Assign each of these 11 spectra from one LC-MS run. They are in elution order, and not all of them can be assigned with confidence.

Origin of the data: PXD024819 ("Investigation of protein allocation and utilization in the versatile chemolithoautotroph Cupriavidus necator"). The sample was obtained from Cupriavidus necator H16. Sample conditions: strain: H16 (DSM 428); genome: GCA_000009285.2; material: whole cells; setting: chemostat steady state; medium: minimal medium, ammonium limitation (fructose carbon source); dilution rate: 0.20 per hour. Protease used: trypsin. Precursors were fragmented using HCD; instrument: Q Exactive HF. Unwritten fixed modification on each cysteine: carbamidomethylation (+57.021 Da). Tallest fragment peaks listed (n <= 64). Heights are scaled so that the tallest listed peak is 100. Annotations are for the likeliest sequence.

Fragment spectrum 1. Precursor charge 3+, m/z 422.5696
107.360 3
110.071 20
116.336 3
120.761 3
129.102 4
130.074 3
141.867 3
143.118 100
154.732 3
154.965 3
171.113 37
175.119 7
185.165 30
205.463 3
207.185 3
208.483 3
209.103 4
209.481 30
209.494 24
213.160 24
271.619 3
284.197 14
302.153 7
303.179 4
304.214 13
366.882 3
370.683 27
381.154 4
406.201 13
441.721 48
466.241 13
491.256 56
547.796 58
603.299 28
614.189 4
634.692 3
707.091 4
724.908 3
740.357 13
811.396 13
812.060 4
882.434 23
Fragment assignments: {"immonium H": 110.07, "a2": 143.12, "b2": 171.11, "y1": 175.12, "int VL-CO": 185.17, "int AH": 209.10, "int VL": 213.16, "b3": 284.20, "y4^2": 302.15, "y2": 303.18, "y5^2": 370.68, "y6^2": 406.20, "y7^2": 441.72, "y3": 466.24, "y8^2": 491.26, "y9^2": 547.80, "y4": 603.30, "y5": 740.36, "y6": 811.40, "y7": 882.43}
Matches:
1. AVLVAAHHYQR via the M+1 peak (confidence 0.99)
PTMs: none
Share of listed intensity explained: 81%
Cleavages seen: 9 of 10
Precursor neutral mass: 1264.687 Da (M+1 peak)

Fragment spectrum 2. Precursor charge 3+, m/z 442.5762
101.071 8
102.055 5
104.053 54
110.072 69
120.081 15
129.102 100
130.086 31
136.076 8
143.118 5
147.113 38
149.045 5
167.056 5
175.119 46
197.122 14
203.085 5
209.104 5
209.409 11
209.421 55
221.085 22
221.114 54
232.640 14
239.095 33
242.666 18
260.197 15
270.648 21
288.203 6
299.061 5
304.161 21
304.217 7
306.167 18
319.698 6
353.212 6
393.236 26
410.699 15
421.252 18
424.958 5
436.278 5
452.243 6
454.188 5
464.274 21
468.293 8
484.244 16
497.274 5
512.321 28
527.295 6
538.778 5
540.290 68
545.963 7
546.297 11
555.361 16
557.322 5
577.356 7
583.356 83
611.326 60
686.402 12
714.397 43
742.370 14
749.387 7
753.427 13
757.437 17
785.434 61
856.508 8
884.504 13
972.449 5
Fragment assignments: {"immonium E": 102.06, "immonium M": 104.05, "immonium H": 110.07, "y1": 175.12, "int AM": 203.09, "y3^2": 221.11, "y4^2": 270.65, "y2": 304.16, "y5^2": 306.17, "b4": 512.32, "y4": 540.29, "a5": 555.36, "b5": 583.36, "y5": 611.33, "a6": 686.40, "b6": 714.40, "y6": 742.37, "a7": 757.44, "b7": 785.43, "a8": 856.51, "b8": 884.50}
Matches:
1. LREIAMAVHER via the M+1 peak (confidence 0.99)
PTMs: none
Share of listed intensity explained: 53%
Cleavages seen: 7 of 10
Precursor neutral mass: 1324.707 Da (M+1 peak)

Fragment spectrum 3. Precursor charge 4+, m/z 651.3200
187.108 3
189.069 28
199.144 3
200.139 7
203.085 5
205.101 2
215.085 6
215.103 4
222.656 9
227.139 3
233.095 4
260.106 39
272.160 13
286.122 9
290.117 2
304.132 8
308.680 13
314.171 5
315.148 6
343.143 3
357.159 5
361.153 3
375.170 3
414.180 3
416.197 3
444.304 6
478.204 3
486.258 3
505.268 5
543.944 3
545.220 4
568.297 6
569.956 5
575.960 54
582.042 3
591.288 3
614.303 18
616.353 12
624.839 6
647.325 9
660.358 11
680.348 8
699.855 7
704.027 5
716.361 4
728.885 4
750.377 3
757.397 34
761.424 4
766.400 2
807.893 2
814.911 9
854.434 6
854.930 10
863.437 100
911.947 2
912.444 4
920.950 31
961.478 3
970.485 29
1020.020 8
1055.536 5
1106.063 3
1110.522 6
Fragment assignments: {"int VD-CO": 187.11, "b2": 189.07, "int VV": 199.14, "int MA": 203.09, "int MT-CO": 205.10, "int MT-H2O": 215.09, "int VD": 215.10, "y3^2": 222.66, "int MT": 233.10, "b3": 260.11, "int TAV": 272.16, "int AMT-H2O": 286.12, "int AMT": 304.13, "y5^2": 308.68, "int VVD": 314.17, "int AMTA": 375.17, "y3": 444.30, "int PDGHA": 478.20, "y13^3": 486.26, "y14^3": 505.27, "b6-H2O": 545.22, "y10^2": 568.30, "y16^3": 575.96, "int PDGHAI": 591.29, "y17^3": 614.30, "y5": 616.35, "y11^2": 624.84, "y18^3": 647.33, "y12^2": 660.36, "y19^3": 680.35, "y20^3": 704.03, "y13^2": 728.89, "y14^2": 757.40, "y15^2": 814.91, "y16-H2O^2": 854.43, "y16-NH3^2": 854.93, "y16^2": 863.44, "y17-H2O^2": 911.95, "y17-NH3^2": 912.44, "y17^2": 920.95, "y8-H2O": 961.48, "y18^2": 970.49, "y19^2": 1020.02, "y20^2": 1055.54, "y21^2": 1106.06}
Matches:
1. GMAMTAVVDPDGHAIGVFTDGDLRR via the M+1 peak (confidence 0.99)
PTMs: none
Share of listed intensity explained: 88%
Cleavages seen: 16 of 24
Precursor neutral mass: 2601.251 Da (M+1 peak)

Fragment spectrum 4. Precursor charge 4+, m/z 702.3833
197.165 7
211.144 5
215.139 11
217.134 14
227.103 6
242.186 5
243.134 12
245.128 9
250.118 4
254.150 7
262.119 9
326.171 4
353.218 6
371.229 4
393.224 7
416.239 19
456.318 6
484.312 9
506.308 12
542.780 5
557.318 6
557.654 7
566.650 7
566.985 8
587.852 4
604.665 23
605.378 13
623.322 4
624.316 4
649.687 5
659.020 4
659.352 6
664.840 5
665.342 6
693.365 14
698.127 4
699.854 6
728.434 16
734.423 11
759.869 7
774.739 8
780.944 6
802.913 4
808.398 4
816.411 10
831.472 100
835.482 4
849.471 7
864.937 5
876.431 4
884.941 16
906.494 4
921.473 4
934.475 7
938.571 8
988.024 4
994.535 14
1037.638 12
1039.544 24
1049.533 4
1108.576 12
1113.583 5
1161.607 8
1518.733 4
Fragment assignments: {"int LP": 211.14, "int IE-CO": 215.14, "int PF-CO": 217.13, "int PE": 227.10, "b2": 242.19, "int IE": 243.13, "int PF": 245.13, "int PEV": 326.17, "b3-H2O": 353.22, "b3": 371.23, "y3": 393.22, "y7^2": 416.24, "a4": 456.32, "b4": 484.31, "y4": 506.31, "b15^3": 566.65, "b15^3 isotope": 566.99, "b10^2": 587.85, "b16^3": 604.67, "y5": 605.38, "y10^2": 623.32, "b17^3": 659.02, "b17^3 isotope": 659.35, "y18^3": 693.37, "b6": 728.43, "y6": 734.42, "y13^2": 759.87, "y20^3": 774.74, "b14^2": 780.94, "y14^2": 816.41, "y7": 831.47, "b15^2": 849.47, "y15-NH3^2": 876.43, "y15^2": 884.94, "b16^2": 906.49, "y16^2": 934.48, "b8": 938.57, "b17^2": 988.02, "y8": 994.54, "b9": 1037.64, "y18^2": 1039.54, "y9": 1108.58, "y20^2": 1161.61, "y13": 1518.73}
Matches:
1. KIELPFPLVHIDTGHNYPEVIAFR via the M+1 peak (confidence 0.99)
PTMs: none
Share of listed intensity explained: 83%
Cleavages seen: 16 of 23
Precursor neutral mass: 2805.504 Da (M+1 peak)

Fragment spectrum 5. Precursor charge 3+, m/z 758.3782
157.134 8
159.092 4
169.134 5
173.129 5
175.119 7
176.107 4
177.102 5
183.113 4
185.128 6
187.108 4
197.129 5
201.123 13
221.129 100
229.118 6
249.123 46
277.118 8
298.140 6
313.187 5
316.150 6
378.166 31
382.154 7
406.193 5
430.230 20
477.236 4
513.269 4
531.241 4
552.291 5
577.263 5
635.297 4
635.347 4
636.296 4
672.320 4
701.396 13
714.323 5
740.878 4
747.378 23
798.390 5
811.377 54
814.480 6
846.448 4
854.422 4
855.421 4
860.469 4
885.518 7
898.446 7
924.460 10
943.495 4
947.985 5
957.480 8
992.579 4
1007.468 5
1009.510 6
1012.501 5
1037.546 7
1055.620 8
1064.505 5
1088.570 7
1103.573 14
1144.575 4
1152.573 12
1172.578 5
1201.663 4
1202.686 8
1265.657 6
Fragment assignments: {"int SL-CO": 173.13, "int SL-H2O": 183.11, "int VS": 187.11, "int SL": 201.12, "a2": 221.13, "int EV": 229.12, "b2": 249.12, "int FE": 277.12, "y3-NH3": 316.15, "b3": 378.17, "int PHM(ox)": 382.15, "y7^2": 406.19, "y4": 430.23, "b4": 477.24, "y5-CH4SO": 513.27, "y5": 577.26, "y6": 714.32, "y13^2": 740.88, "y7-CH4SO": 747.38, "y14^2": 798.39, "y7": 811.38, "y16^2": 898.45, "y8": 924.46, "y17^2": 947.99, "b9": 1007.47, "y18^2": 1012.50, "y9": 1037.55, "y10-CH4SO": 1088.57, "y10": 1152.57, "y11-CH4SO": 1201.66, "y11": 1265.66}
Matches:
1. TFEVSLDNTLDLLPHM(ox)PADK via the M+1 peak (confidence 0.99)
PTMs: oxidation on M16
Share of listed intensity explained: 70%
Cleavages seen: 13 of 19
Precursor neutral mass: 2272.113 Da (M+1 peak)

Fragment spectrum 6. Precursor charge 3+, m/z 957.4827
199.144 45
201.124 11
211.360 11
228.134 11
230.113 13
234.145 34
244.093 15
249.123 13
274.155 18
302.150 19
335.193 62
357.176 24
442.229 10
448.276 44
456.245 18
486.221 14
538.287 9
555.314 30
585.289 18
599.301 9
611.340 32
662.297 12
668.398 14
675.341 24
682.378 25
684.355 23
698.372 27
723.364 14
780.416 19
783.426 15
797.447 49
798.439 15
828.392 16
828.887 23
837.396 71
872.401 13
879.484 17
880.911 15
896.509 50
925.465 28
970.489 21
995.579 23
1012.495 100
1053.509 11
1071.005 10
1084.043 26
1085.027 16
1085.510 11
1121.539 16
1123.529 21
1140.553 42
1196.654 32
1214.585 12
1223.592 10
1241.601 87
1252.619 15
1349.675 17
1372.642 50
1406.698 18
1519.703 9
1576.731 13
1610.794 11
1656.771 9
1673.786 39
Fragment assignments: {"b2": 199.14, "int IN": 228.13, "int TQ": 230.11, "y2": 234.15, "int NE": 244.09, "int PGF": 302.15, "y3": 335.19, "int INE": 357.18, "int EVVN": 442.23, "y4": 448.28, "int VINE": 456.25, "int NELE": 486.22, "b5-NH3": 538.29, "b5": 555.31, "y5": 611.34, "int PGFMTQ": 662.30, "b6": 668.40, "y6": 682.38, "b7-NH3": 780.42, "b7": 797.45, "y15-H2O^2": 828.39, "y15-NH3^2": 828.89, "y15^2": 837.40, "y16-NH3^2": 872.40, "b8-NH3": 879.48, "y16^2": 880.91, "b8": 896.51, "y8": 925.47, "b9": 995.58, "y9": 1012.50, "y10-NH3": 1123.53, "y10": 1140.55, "b11": 1196.65, "y11-H2O": 1223.59, "y11": 1241.60, "y12": 1372.64, "y13": 1519.70, "y14": 1576.73, "y15-NH3": 1656.77, "y15": 1673.79}
Matches:
1. VVINELEVVNSPGFMTQSQDAYLTSK via the M+1 peak (confidence 0.99)
PTMs: none
Share of listed intensity explained: 75%
Cleavages seen: 20 of 25
Precursor neutral mass: 2869.426 Da (M+1 peak)

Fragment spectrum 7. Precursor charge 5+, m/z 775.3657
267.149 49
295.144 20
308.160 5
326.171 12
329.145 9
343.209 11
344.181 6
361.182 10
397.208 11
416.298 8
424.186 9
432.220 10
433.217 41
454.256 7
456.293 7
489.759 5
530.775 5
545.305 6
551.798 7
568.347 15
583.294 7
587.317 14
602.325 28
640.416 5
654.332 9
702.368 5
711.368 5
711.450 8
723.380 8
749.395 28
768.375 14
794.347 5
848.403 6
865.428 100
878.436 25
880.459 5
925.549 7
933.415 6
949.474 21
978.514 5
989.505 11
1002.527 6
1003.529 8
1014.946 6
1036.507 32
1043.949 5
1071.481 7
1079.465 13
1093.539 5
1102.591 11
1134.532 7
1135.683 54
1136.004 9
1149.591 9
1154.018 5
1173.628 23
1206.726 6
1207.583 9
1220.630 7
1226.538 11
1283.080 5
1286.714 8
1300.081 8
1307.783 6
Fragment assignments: {"a2": 267.15, "b2": 295.14, "int DLP": 326.17, "int VND": 329.15, "b3": 424.19, "y8^2": 433.22, "y4": 454.26, "y9^2": 489.76, "y5": 583.29, "y6": 654.33, "y7": 768.38, "b20^3": 794.35, "y8-NH3": 848.40, "y8": 865.43, "y9": 978.51, "y10": 1093.54, "y11": 1207.58, "b21^2": 1226.54, "b22^2": 1283.08}
Matches:
1. FFEYFN(deam)QHADCAVTAAHELQALVNDLPNAEAHAR via the M+2 peak (confidence 0.60)
2. FFEYFNQ(deam)HADCAVTAAHELQALVNDLPNAEAHAR via the M+2 peak (confidence 0.15)
3. FFEYFNQHADCAVTAAHELQ(deam)ALVNDLPNAEAHAR via the M+2 peak (confidence 0.15)
Precursor neutral mass: 3871.792 Da (M+2 peak)

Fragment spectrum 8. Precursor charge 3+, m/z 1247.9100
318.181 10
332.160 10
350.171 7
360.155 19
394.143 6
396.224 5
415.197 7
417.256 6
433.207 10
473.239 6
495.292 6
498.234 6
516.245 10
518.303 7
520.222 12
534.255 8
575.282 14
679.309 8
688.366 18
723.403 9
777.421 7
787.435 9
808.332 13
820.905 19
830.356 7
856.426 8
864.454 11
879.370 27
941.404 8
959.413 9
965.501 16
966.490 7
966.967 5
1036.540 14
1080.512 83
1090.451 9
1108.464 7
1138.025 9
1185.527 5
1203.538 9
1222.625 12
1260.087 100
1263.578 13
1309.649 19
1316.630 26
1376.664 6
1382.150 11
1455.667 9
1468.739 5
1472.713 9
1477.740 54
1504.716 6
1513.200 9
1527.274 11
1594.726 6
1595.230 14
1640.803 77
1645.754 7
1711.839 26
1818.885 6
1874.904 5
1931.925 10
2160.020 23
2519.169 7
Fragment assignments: {"b3-H2O": 332.16, "b3": 350.17, "int PFD": 360.16, "int DFM": 394.14, "y4": 417.26, "b4-H2O": 433.21, "int LPFD": 473.24, "y5": 518.30, "int PMGYA": 520.22, "b5-H2O": 534.26, "y8": 777.42, "y16^2": 820.91, "b7": 830.36, "y17^2": 856.43, "y9": 864.45, "b8-H2O": 959.41, "y10": 965.50, "y11": 1036.54, "y21^2": 1080.51, "b9-H2O": 1090.45, "b9": 1108.46, "y22^2": 1138.03, "b10-H2O": 1203.54, "y12": 1222.63, "y24^2": 1260.09, "y13": 1309.65, "y25^2": 1316.63, "y26^2": 1382.15, "y14": 1472.71, "y28^2": 1513.20, "y29^2": 1594.73, "y29^2 isotope": 1595.23, "y16": 1640.80, "y17": 1711.84, "y18": 1874.90, "y19": 1931.93, "y21": 2160.02, "y24": 2519.17}
Matches:
1. TFTTTYDFMLPFDPMGYAPAYSWATSSTATGGRK via the M+2 peak (confidence 0.99)
PTMs: none
Share of listed intensity explained: 70%
Cleavages seen: 22 of 33
Precursor neutral mass: 3740.708 Da (M+2 peak)

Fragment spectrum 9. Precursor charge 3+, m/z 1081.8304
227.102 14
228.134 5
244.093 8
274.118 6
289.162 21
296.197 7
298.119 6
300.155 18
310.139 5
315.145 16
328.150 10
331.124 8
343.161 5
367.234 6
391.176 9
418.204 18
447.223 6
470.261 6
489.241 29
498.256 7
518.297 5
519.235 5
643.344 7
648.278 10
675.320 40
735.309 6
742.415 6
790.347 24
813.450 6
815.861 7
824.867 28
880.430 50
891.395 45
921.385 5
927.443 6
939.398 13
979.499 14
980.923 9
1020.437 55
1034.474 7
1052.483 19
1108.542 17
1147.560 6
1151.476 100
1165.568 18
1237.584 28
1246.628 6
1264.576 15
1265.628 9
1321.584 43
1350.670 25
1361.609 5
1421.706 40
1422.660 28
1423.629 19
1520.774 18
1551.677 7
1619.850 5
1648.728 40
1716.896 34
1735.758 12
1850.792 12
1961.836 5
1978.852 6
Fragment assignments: {"int PE": 227.10, "int VQ": 228.13, "int QD": 244.09, "y2": 289.16, "int PET-H2O": 310.14, "int WQ": 315.15, "int PET": 328.15, "int QDS": 331.12, "int VQD": 343.16, "b3": 391.18, "y3": 418.20, "y4": 489.24, "int PETGI": 498.26, "b4": 519.24, "b5": 648.28, "y5": 675.32, "b6": 735.31, "y6": 790.35, "y14-H2O^2": 815.86, "y14^2": 824.87, "y7": 891.40, "b8-H2O": 921.39, "b8": 939.40, "y17-H2O^2": 980.92, "y8": 1020.44, "b9-H2O": 1034.47, "b9": 1052.48, "b10-H2O": 1147.56, "y9": 1151.48, "b10": 1165.57, "b11-H2O": 1246.63, "y11": 1321.58, "y13": 1551.68, "y14": 1648.73, "y15": 1735.76, "y16": 1850.79, "y17": 1978.85}
Matches:
1. GFWQESGFLLVQDSPETGIMETDWAENR via the M+1 peak (confidence 0.99)
PTMs: none
Share of listed intensity explained: 63%
Cleavages seen: 21 of 27
Precursor neutral mass: 3242.469 Da (M+1 peak)

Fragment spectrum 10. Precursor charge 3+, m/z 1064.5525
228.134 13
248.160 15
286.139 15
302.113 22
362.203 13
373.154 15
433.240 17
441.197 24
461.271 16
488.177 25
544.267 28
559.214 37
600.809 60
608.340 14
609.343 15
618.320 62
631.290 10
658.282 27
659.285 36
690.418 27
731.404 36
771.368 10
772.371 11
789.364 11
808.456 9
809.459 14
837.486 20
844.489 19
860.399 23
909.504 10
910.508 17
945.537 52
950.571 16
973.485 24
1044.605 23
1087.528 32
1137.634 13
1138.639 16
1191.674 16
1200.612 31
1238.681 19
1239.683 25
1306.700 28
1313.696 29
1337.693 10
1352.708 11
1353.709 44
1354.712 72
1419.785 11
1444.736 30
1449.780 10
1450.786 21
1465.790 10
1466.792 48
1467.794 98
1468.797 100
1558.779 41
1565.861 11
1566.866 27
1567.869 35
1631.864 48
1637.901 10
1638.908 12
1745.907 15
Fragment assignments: {"y4": 362.20, "y5": 433.24, "int PDID": 441.20, "b9^2": 544.27, "b10^2": 600.81, "y7": 618.32, "y8": 731.40, "b6": 789.36, "y9": 844.49, "b7": 860.40, "y10": 945.54, "b8": 973.49, "y11": 1044.61, "b9": 1087.53, "y12": 1191.67, "b10": 1200.61, "y13": 1306.70, "b11": 1313.70, "y14": 1419.79, "b12": 1444.74, "b13": 1558.78, "y16": 1631.86, "y17": 1745.91}
Matches:
1. NREQNFALNLLMNPDIDFVTLLGQAGTGK via the M+2 peak (confidence 0.99)
PTMs: none
Share of listed intensity explained: 41%
Cleavages seen: 18 of 28
Precursor neutral mass: 3190.636 Da (M+2 peak)

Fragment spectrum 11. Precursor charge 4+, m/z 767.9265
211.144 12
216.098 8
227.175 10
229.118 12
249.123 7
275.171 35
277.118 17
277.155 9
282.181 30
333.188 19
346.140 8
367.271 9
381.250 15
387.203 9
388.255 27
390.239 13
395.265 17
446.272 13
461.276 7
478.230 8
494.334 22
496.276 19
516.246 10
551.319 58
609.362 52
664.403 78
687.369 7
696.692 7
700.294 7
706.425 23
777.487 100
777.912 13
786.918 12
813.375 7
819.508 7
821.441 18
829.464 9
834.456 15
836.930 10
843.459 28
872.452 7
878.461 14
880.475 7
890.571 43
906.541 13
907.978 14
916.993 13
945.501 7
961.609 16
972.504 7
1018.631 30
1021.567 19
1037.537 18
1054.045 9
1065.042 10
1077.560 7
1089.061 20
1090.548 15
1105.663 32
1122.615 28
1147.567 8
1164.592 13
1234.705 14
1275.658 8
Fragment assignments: {"b2": 211.14, "int SGA": 216.10, "int IL": 227.18, "int FE-CO": 249.12, "y3": 275.17, "int FE": 277.12, "int LY": 277.16, "b3": 282.18, "a4": 367.27, "int PAIV": 381.25, "y4": 388.26, "int LLY": 390.24, "b4": 395.27, "int ISLF": 461.28, "b5": 494.33, "int PAIVD": 496.28, "y5": 551.32, "b6": 609.36, "y6": 664.40, "int PISLFE": 687.37, "y7": 777.49, "b16-H2O^2": 777.91, "b16^2": 786.92, "b8": 821.44, "b17-H2O^2": 834.46, "b17^2": 843.46, "b9": 878.46, "y8": 890.57, "b18^2": 916.99, "y9": 961.61, "b19-H2O^2": 972.50, "y10": 1018.63, "b22^2": 1089.06, "b11": 1090.55, "y11": 1105.66, "b12": 1147.57, "y12": 1234.71, "b13": 1275.66}
Matches:
1. IPAIVDPDGPDGKPISLFESGAILLYLAGK via the M+2 peak (confidence 0.95)
PTMs: none
Share of listed intensity explained: 74%
Cleavages seen: 22 of 29
Precursor neutral mass: 3067.677 Da (M+2 peak)